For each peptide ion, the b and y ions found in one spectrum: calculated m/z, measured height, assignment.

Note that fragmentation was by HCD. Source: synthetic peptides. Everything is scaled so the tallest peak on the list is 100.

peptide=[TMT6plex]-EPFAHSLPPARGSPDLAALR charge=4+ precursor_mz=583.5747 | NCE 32
175.119; 6 (y1)
359.213; 8 (b1)
378.224; 2 (y7(2+))
406.219; 30 (b5(2+))
430.277; 1 (y4)
440.918; 7 (y13(3+))
449.735; 46 (b6(2+))
456.266; 3 (b2)
497.275; 22 (b12(3+))
506.277; 10 (b7(2+))
543.361; 10 (y5)
553.309; 14 (y16(3+))
554.803; 1 (b8(2+))
576.988; 2 (y17(3+))
596.979; 4 (b15(3+))
603.334; 10 (b3)
612.346; 10 (y12(2+))
634.674; 1 (b16(3+))
658.353; 6 (b17(3+))
660.873; 100 (y13(2+))
674.371; 36 (b4)
682.032; 1 (b18(3+))
717.415; 18 (y14(2+))
755.441; 1 (y7)
760.931; 42 (y15(2+))
829.460; 4 (y16(2+))
864.979; 1 (y17(2+))
899.495; 2 (y9)
1011.546; 1 (b7)

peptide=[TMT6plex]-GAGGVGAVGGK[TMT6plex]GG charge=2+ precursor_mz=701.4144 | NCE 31
287.192; 23 (b1)
358.229; 43 (b2)
415.250; 19 (b3)
472.272; 26 (b4)
490.319; 12 (y3)
547.340; 22 (y4)
571.340; 54 (b5)
604.362; 78 (y5)
628.362; 22 (b6)
635.388; 100 (b11(2+))
663.898; 28 (b12(2+))
699.399; 50 (b7)
703.430; 41 (y6)
774.467; 14 (y7)
798.467; 47 (b8)
831.489; 58 (y8)
855.489; 10 (b9)
912.510; 5 (b10)
930.557; 8 (y9)
987.578; 11 (y10)
1044.600; 20 (y11)
1115.637; 12 (y12)

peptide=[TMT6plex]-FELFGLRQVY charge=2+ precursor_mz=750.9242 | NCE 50
182.081; 15 (y1)
281.150; 2 (y2)
377.239; 42 (b1)
506.281; 100 (b2)
546.824; 1 (b7(2+))
565.309; 3 (y4)
619.365; 44 (b3)
735.415; 2 (y6)
766.434; 14 (b4)
823.455; 22 (b5)
882.483; 1 (y7)
936.539; 3 (b6)
995.567; 2 (y8)

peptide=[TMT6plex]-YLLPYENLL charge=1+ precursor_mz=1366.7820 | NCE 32
393.234; 40 (b1)
506.318; 92 (b2)
619.402; 100 (b3)
716.454; 3 (b4)
748.388; 10 (y6)
861.472; 2 (y7)
879.518; 7 (b5)
1008.560; 10 (b6)
1122.603; 10 (b7)
1235.687; 5 (b8)

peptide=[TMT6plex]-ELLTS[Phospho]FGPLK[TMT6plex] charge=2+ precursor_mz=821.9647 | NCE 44
359.213; 100 (b1)
376.276; 51 (y1)
472.297; 76 (b2)
585.381; 34 (b3)
586.413; 26 (y3)
643.434; 30 (y4)
686.429; 6 (b4)
790.502; 8 (y5)

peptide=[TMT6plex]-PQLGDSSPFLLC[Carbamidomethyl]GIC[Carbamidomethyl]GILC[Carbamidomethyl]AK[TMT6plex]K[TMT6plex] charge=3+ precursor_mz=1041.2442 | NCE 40
367.270; 3 (y2(2+))
376.276; 36 (y1)
402.789; 3 (y3(2+))
455.282; 38 (b2)
482.804; 8 (y4(2+))
539.346; 9 (y5(2+))
568.366; 24 (b3)
595.888; 3 (y6(2+))
624.399; 8 (y7(2+))
625.387; 11 (b4)
704.414; 15 (y8(2+))
733.534; 20 (y2)
740.414; 63 (b5)
760.956; 2 (y9(2+))
789.467; 6 (y10(2+))
804.571; 23 (y3)
827.446; 28 (b6)
869.483; 7 (y11(2+))
914.478; 100 (b7)
926.025; 2 (y12(2+))
964.601; 37 (y4)
1077.685; 39 (y5)
1104.627; 3 (y15(2+))
1158.599; 70 (b9)
1190.770; 5 (y6)
1247.791; 23 (y7)
1271.683; 31 (b10)
1384.767; 10 (b11)
1407.822; 24 (y8)
1520.906; 2 (y9)
1577.927; 9 (y10)
1601.819; 3 (b13)
1737.958; 6 (y11)